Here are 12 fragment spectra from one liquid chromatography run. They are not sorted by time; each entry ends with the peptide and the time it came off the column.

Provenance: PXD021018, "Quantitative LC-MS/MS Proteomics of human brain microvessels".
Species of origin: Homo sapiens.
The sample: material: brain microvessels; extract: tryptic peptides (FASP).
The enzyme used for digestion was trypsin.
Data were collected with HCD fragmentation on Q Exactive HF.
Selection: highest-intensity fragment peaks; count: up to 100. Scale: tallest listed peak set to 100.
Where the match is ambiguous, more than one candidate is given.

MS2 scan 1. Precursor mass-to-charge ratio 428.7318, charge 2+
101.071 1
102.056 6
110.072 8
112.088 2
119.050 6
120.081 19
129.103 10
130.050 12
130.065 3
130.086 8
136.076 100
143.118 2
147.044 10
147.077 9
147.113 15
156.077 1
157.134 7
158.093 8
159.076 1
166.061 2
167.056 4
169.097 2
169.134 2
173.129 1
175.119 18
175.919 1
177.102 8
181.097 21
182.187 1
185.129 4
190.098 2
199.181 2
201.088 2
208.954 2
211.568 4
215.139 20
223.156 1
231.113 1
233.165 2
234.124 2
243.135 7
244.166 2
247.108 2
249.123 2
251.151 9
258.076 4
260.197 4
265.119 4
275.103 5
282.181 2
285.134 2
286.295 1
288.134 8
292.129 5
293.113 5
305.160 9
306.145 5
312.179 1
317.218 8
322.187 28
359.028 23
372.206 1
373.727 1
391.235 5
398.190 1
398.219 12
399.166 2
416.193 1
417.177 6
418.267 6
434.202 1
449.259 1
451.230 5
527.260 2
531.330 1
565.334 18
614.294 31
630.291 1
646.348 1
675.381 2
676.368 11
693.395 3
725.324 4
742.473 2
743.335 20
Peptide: YQFTGIK [0.99]
Fragment matches:
- 101.071: Q immonium
- 120.081: F immonium
- 129.103: y1-H2O+
- 130.086: y1-NH3+
- 136.076: Y immonium
- 147.113: y1+
- 260.197: y2+
- 275.103: b2-NH3+
- 288.134: FTG-H2O internal
- 292.129: b2+
- 306.145: FTG internal
- 317.218: y3+
- 418.267: y4+
- 434.202: QFTG internal
- 565.334: y5+
- 675.381: y6-H2O+
- 676.368: y6-NH3+
- 693.395: y6+
Retention time: 36.1 min

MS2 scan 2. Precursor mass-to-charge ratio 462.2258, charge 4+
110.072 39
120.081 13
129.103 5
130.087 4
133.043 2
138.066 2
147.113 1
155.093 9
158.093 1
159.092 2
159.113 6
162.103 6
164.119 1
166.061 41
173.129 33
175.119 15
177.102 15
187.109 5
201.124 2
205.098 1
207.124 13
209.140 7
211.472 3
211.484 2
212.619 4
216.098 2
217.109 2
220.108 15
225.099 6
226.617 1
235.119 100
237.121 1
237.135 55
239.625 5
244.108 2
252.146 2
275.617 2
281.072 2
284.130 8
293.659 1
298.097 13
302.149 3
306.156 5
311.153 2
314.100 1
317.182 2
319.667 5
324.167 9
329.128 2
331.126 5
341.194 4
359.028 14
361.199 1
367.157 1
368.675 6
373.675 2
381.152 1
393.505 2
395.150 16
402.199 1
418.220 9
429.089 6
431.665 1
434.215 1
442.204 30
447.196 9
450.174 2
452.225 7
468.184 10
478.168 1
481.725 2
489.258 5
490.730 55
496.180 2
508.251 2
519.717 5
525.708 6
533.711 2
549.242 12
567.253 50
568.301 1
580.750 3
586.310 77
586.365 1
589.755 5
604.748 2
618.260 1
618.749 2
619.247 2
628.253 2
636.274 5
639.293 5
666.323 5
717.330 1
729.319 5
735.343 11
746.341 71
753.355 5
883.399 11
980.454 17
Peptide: VHSQDVSIPHC[+57.0215]PAGWR [0.99]
Fragment matches:
- 110.072: H immonium
- 133.043: C(cam) immonium
- 158.093: y1-NH3+
- 159.092: W immonium
- 159.113: VS-CO internal
- 173.129: SI-CO internal
- 175.119: y1+
- 187.109: VS internal
- 201.124: SI internal
- 207.124: PH-CO internal
- 209.140: a2+
- 216.098: SQ internal
- 225.099: HS internal
- 226.617: b4++
- 235.119: PH internal
- 237.135: b2+
- 244.108: GW internal
- 275.617: b5-NH3++
- 284.130: b5++
- 293.659: y5++
- 298.097: HC[+57.0215] internal
- 306.156: b3-H2O+
- 324.167: b3+
- 329.128: C[+57.0215]PA internal
- 331.126: SQD internal
- 361.199: y2+
- 373.675: y6++
- 395.150: PHC[+57.0215] internal
- 418.220: y3+
- 434.215: b4-H2O+
- 442.204: y7++
- 452.225: b4+
- 468.184: HSQD internal
- 489.258: y4+
- 490.730: y8++
- 508.251: y13+++
- 549.242: b5-H2O+
- 567.253: b5+
- 586.310: y5+
- 666.323: b6+
- 729.319: y6-NH3+
- 735.343: b7-H2O+
- 746.341: y6+
- 753.355: b7+
- 883.399: y7+
- 980.454: y8+
Retention time: 42.5 min

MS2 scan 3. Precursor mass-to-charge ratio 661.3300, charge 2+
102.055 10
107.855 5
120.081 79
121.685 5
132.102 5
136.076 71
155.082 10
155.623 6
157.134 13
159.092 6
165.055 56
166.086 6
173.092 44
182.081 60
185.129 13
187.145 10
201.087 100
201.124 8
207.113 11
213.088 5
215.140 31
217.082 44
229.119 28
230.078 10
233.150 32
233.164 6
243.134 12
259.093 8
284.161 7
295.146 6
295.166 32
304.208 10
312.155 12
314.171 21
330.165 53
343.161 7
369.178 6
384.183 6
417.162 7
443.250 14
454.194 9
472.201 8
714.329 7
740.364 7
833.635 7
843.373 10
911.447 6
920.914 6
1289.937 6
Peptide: LENDLEELALY [0.99]
Fragment matches:
- 102.055: E immonium
- 136.076: Y immonium
- 182.081: y1+
- 215.140: a2+
- 243.134: b2+
- 295.166: y2+
- 314.171: ELA internal
- 343.161: NDL internal
- 454.194: b4-H2O+
- 472.201: b4+
- 714.329: b6+
- 843.373: b7+
Retention time: 162.1 min

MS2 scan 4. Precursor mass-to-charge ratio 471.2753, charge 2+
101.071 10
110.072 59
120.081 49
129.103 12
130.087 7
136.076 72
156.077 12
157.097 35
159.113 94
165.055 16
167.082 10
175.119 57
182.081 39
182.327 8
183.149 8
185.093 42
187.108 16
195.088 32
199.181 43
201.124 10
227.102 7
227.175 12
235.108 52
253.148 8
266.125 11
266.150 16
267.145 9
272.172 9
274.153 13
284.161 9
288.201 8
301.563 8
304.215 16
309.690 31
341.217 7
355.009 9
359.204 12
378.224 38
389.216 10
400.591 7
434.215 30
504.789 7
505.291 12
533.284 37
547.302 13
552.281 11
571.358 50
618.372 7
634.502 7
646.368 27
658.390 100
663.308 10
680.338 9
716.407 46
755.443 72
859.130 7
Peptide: SVPSVLSPR [0.99]
Fragment matches:
- 159.113: a2+
- 175.119: y1+
- 187.108: b2+
- 266.150: b3-H2O+
- 272.172: y2+
- 284.161: b3+
- 359.204: y3+
- 378.224: y7++
- 571.358: y5+
- 658.390: y6+
- 755.443: y7+
Retention time: 32.7 min

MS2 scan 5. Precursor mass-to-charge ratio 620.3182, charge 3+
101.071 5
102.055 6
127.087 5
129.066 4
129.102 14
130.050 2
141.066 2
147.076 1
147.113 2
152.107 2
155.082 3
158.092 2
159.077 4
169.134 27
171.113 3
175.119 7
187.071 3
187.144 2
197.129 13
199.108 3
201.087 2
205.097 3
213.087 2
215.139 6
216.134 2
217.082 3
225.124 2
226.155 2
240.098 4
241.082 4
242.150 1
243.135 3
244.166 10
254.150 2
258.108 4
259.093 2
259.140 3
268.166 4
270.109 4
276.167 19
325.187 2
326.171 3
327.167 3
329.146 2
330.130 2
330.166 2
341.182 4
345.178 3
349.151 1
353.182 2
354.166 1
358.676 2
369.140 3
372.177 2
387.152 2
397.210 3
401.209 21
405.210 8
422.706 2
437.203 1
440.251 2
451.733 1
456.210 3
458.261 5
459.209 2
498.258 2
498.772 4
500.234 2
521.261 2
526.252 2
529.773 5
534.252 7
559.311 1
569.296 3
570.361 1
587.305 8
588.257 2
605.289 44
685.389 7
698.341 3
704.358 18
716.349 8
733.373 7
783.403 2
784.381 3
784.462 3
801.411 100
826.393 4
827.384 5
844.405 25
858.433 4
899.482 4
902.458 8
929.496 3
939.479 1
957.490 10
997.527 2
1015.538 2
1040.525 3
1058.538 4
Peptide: KSELEEQLTPVAEETR [0.99]
Fragment matches:
- 101.071: Q immonium
- 102.055: E immonium
- 158.092: y1-NH3+
- 169.134: PV-CO internal
- 171.113: VA internal
- 175.119: y1+
- 187.144: LT-CO internal
- 197.129: PV internal
- 199.108: b2-NH3+
- 201.087: AE internal
- 215.139: LT internal
- 216.134: b2+
- 217.082: SE internal
- 225.124: EL-H2O internal
- 240.098: EQ-H2O internal
- 241.082: EE-H2O internal
- 242.150: QL internal
- 243.135: EL internal
- 258.108: EQ internal
- 259.093: EE internal
- 259.140: y2-NH3+
- 268.166: PVA internal
- 276.167: y2+
- 327.167: b3-H2O+
- 330.130: AEE internal
- 330.166: SEL internal
- 345.178: b3+
- 354.166: ELE-H2O internal
- 358.676: b6++
- 369.140: EEQ-H2O internal
- 372.177: ELE internal
- 387.152: EEQ internal
- 397.210: PVAE internal
- 401.209: y7++
- 405.210: y3+
- 422.706: b7++
- 440.251: b4-H2O+
- 451.733: y8++
- 458.261: b4+
- 459.209: SELE internal
- 500.234: LEEQ internal
- 521.261: b9-NH3++
- 526.252: PVAEE internal
- 529.773: b9++
- 534.252: y4+
- 559.311: a5+
- 569.296: b5-H2O+
- 587.305: b5+
- 588.257: y5-NH3+
- 605.289: y5+
- 698.341: b6-H2O+
- 704.358: y6+
- 716.349: b6+
- 783.403: y7-H2O+
- 784.381: y7-NH3+
- 801.411: y7+
- 826.393: b7-H2O+
- 827.384: b7-NH3+
- 844.405: b7+
- 902.458: y8+
- 929.496: a8+
- 939.479: b8-H2O+
- 957.490: b8+
- 997.527: y9-H2O+
- 1015.538: y9+
- 1040.525: b9-H2O+
- 1058.538: b9+
Retention time: 57.8 min

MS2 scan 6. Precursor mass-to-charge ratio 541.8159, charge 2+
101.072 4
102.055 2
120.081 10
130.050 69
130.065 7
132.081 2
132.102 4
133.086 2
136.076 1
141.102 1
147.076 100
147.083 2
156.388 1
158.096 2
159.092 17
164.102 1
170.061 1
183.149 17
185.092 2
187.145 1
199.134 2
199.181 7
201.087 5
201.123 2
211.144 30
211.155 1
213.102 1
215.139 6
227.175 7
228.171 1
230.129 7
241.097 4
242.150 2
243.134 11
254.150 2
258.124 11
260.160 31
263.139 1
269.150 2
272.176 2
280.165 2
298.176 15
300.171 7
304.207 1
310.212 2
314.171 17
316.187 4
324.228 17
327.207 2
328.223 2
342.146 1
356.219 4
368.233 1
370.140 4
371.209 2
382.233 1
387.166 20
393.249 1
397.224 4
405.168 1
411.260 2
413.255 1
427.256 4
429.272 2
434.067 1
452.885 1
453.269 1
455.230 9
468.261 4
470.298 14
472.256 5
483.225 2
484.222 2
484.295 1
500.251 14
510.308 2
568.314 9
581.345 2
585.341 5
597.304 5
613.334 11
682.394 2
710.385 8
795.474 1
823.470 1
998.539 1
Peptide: WAELLPLLQ [0.99]
Fragment matches:
- 101.072: Q immonium
- 102.055: E immonium
- 130.050: y1-NH3+
- 147.076: y1+
- 159.092: W immonium
- 183.149: LP-CO internal
- 199.181: LL-CO internal
- 201.087: AE internal
- 211.144: LP internal
- 227.175: LL internal
- 230.129: a2+
- 242.150: y2-H2O+
- 243.134: y2-NH3+
- 258.124: b2+
- 260.160: y2+
- 314.171: AEL internal
- 324.228: LLP internal
- 356.219: y3-NH3+
- 387.166: b3+
- 427.256: AELL internal
- 453.269: y4-NH3+
- 470.298: y4+
- 472.256: a4+
- 500.251: b4+
- 585.341: a5+
- 613.334: b5+
- 682.394: a6+
- 710.385: b6+
- 795.474: a7+
- 823.470: b7+
Retention time: 171.8 min

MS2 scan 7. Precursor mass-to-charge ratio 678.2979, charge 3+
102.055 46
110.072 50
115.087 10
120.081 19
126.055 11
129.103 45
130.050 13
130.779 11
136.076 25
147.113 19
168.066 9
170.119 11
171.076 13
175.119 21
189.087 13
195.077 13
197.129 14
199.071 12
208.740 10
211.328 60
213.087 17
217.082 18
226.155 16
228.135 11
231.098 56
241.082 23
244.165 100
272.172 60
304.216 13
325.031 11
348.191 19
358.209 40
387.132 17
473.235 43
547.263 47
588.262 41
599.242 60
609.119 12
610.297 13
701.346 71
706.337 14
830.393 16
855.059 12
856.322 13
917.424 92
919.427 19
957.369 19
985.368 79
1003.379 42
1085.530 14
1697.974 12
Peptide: EESDRPC[+57.0215]EISEIDDNPK [0.99]
Fragment matches:
- 102.055: a1+
- 129.103: y1-H2O+
- 147.113: y1+
- 189.087: ES-CO internal
- 199.071: ES-H2O internal
- 217.082: ES internal
- 226.155: y2-H2O+
- 231.098: a2+
- 241.082: b2-H2O+
- 244.165: y2+
- 358.209: y3+
- 387.132: PC[+57.0215]E internal
- 473.235: y4+
- 588.262: y5+
- 599.242: b5-H2O+
- 701.346: y6+
- 830.393: y7+
- 856.322: b7-H2O+
- 917.424: y8+
- 985.368: b8-H2O+
- 1003.379: b8+
Retention time: 35.7 min

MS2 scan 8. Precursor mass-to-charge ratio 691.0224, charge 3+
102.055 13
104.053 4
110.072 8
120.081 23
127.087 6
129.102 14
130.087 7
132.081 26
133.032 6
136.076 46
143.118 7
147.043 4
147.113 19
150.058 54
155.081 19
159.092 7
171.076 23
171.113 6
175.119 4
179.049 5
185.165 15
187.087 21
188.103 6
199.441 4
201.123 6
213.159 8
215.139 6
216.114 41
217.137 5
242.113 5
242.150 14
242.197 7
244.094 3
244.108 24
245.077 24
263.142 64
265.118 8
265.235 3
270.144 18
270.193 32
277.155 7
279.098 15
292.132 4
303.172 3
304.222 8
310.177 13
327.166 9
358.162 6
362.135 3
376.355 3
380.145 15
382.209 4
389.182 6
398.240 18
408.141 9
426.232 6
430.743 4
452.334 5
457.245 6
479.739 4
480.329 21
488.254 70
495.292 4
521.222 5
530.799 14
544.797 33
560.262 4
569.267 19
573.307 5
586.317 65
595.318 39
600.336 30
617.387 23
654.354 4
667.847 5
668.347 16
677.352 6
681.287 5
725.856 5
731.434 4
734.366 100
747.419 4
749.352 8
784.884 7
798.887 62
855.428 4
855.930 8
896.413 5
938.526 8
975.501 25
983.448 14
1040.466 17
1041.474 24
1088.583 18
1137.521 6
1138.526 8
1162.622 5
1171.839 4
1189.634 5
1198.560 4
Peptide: RIPIHNEDITYDELVLM [0.99]
Fragment matches:
- 102.055: E immonium
- 104.053: M immonium
- 110.072: H immonium
- 127.087: b2-NH3++
- 136.076: Y immonium
- 150.058: y1+
- 175.119: b3-H2O++
- 185.165: LV-CO internal
- 213.159: LV internal
- 215.139: IT internal
- 242.197: a2+
- 244.094: NE internal
- 245.077: ED internal
- 263.142: y2+
- 265.118: TY internal
- 270.193: b2+
- 279.098: YD internal
- 358.162: EDI internal
- 362.135: TYD-H2O internal
- 380.145: TYD internal
- 408.141: YDE internal
- 430.743: b7++
- 452.334: a4+
- 479.739: b8-NH3++
- 480.329: b4+
- 488.254: b8++
- 521.222: YDEL internal
- 544.797: b9++
- 595.318: b10++
- 617.387: b5+
- 667.847: b11-H2O++
- 725.856: b12-NH3++
- 731.434: b6+
- 734.366: b12++
- 798.887: b13++
- 855.428: b14++
- 855.930: b14++ isotope
- 975.501: b8+
- 1088.583: b9+
- 1189.634: b10+
Retention time: 145.7 min

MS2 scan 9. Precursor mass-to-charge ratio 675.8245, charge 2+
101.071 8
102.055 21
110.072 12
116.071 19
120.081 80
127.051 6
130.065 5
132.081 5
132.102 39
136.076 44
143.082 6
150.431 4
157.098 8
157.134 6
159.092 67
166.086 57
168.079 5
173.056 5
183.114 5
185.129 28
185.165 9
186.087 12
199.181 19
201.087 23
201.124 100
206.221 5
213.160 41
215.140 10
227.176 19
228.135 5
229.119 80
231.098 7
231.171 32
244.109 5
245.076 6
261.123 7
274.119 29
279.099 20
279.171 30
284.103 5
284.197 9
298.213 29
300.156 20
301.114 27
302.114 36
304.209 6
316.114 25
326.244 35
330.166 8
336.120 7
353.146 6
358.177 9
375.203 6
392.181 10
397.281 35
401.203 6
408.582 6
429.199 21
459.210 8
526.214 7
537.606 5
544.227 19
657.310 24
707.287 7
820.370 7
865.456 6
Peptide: DLAEDLYDGQVL [0.99]
Fragment matches:
- 101.071: Q immonium
- 102.055: E immonium
- 132.102: y1+
- 136.076: Y immonium
- 201.124: a2+
- 213.160: y2-H2O+
- 229.119: b2+
- 231.171: y2+
- 300.156: b3+
- 301.114: DGQ internal
- 316.114: AED internal
- 336.120: YDG internal
- 392.181: DLY internal
- 401.203: a4+
- 429.199: b4+
- 526.214: b5-H2O+
- 544.227: b5+
- 657.310: b6+
- 820.370: b7+
Retention time: 164.1 min

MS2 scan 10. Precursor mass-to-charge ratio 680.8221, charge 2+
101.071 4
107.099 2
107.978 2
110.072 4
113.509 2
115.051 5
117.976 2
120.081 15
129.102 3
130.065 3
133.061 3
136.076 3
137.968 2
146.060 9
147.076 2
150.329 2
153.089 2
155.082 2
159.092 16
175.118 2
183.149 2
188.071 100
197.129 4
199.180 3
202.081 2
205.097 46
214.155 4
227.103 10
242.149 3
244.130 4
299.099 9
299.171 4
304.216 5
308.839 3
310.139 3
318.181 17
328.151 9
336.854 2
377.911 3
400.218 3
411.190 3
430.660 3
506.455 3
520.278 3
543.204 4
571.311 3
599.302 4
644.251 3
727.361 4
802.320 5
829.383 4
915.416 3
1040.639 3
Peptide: GGSDPETTGIQIW [0.99]
Fragment matches:
- 101.071: Q immonium
- 115.051: b2+
- 159.092: W immonium
- 202.081: b3+
- 205.097: y1+
- 299.099: b4-H2O+
- 299.171: GIQ internal
- 310.139: PET-H2O internal
- 318.181: y2+
- 328.151: PET internal
- 400.218: TGIQ internal
- 543.204: b6+
- 599.302: PETTGI internal
- 644.251: b7+
- 802.320: b9+
- 915.416: b10+
Retention time: 140.7 min

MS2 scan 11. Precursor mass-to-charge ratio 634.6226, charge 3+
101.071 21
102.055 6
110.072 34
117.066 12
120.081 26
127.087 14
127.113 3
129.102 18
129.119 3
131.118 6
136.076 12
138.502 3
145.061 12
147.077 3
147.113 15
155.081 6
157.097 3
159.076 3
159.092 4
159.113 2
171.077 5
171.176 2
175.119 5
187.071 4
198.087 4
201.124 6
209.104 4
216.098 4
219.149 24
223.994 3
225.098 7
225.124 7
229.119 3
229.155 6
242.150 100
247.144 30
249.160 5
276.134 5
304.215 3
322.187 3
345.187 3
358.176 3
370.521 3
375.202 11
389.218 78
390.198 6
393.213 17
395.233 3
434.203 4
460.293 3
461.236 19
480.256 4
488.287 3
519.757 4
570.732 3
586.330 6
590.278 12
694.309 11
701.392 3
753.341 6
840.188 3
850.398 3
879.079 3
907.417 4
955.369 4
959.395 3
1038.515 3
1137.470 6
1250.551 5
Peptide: GSADLAHLDDGPYEAGGEK [0.99]
Fragment matches:
- 102.055: E immonium
- 110.072: H immonium
- 117.066: a2+
- 129.102: y1-H2O+
- 136.076: Y immonium
- 145.061: b2+
- 147.113: y1+
- 198.087: b3-H2O+
- 216.098: b3+
- 322.187: LAH internal
- 390.198: y4+
- 461.236: y5+
- 590.278: y6+
- 694.309: y13++
- 753.341: y7+
- 850.398: y8+
- 907.417: y9+
- 1137.470: y11+
- 1250.551: y12+
Retention time: 54.9 min

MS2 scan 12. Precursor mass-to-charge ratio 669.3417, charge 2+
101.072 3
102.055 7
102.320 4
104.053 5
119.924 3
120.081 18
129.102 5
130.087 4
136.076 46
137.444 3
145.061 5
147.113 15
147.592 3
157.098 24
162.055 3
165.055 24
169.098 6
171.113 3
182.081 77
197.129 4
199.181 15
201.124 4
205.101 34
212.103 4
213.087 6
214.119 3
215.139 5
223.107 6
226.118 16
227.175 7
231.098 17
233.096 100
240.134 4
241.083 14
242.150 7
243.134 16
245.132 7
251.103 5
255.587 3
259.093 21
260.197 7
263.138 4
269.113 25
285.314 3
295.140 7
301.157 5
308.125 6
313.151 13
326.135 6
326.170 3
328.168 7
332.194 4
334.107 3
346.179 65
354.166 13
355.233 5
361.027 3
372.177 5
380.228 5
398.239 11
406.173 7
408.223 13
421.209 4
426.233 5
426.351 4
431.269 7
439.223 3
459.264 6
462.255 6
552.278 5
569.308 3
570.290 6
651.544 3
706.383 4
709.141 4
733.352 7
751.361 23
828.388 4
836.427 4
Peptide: TMLLQPAGSLGSY [0.99]
Fragment matches:
- 101.072: Q immonium
- 104.053: M immonium
- 136.076: Y immonium
- 145.061: GS internal
- 169.098: PA internal
- 171.113: LG internal
- 182.081: y1+
- 199.181: LL-CO internal
- 201.124: SL internal
- 205.101: a2+
- 226.118: QP internal
- 227.175: LL internal
- 233.096: b2+
- 242.150: LQ internal
- 245.132: ML internal
- 251.103: y2-H2O+
- 269.113: y2+
- 308.125: y3-H2O+
- 313.151: PAGS internal
- 326.135: y3+
- 328.168: b3-H2O+
- 346.179: b3+
- 355.233: LLQ internal
- 421.209: y4-H2O+
- 426.233: PAGSL internal
- 431.269: a4+
- 439.223: y4+
- 459.264: b4+
- 569.308: b5-H2O+
- 570.290: b5-NH3+
- 733.352: y8-H2O+
- 751.361: y8+
Retention time: 140.2 min